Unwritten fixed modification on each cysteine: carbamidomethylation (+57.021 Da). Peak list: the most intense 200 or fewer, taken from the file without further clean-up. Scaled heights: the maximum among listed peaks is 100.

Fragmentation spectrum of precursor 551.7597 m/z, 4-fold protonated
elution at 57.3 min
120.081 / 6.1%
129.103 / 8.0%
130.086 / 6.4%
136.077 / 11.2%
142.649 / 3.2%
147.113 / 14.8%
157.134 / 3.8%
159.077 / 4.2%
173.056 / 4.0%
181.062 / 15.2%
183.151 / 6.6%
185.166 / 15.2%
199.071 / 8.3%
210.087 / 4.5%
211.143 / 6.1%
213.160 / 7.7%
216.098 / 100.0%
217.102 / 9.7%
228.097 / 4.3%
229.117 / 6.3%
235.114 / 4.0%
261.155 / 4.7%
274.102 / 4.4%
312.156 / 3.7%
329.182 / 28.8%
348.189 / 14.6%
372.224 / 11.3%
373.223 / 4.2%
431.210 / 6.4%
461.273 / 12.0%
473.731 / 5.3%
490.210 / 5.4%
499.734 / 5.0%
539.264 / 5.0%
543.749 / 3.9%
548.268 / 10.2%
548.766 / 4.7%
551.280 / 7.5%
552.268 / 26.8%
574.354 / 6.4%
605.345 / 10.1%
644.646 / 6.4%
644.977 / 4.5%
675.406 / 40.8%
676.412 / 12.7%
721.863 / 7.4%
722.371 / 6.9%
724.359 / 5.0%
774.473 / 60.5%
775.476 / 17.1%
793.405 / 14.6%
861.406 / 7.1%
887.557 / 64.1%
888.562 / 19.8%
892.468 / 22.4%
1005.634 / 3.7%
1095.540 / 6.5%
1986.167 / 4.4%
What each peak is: [(147.113, "y1"), (724.359, "y6"), (861.406, "y7"), (431.210, "y7^2+"), (499.734, "y8^2+"), (1095.540, "y9"), (548.268, "y9^2+"), (721.863, "y12^2+"), (173.056, "b2"), (274.102, "b3"), (129.103, "y1-18"), (130.086, "y1-17"), (539.264, "y9-18^2+"), (120.081, "F immonium"), (136.077, "Y immonium"), (548.766, "y9^2+ isotope"), (722.371, "y12^2+ isotope")]
Top hit: DGTPLMM[Oxidation]YALPHHVESFDK
Reliability: uncertain
Other candidates: DGTPLM[Oxidation]MYALPHHVESFDK, uncertain
Too few site-determining ions to place the modification firmly.
From protein: glucan endo-1,3-beta-D-glucosidase (AO090003000923, Q2UK76)
Position in protein: 292-310
Measured neutral mass: 2203.010 Da

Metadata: Organisms in this study: Lathyrus oleraceus and Aspergillus oryzae RIB40. Recorded for this sample: material: aqueous extract of colonized pea; time: 7 days; medium: whole yellow pea (solid-state fermentation). The protease here was trypsin. The peptides were measured on Orbitrap Exploris 480.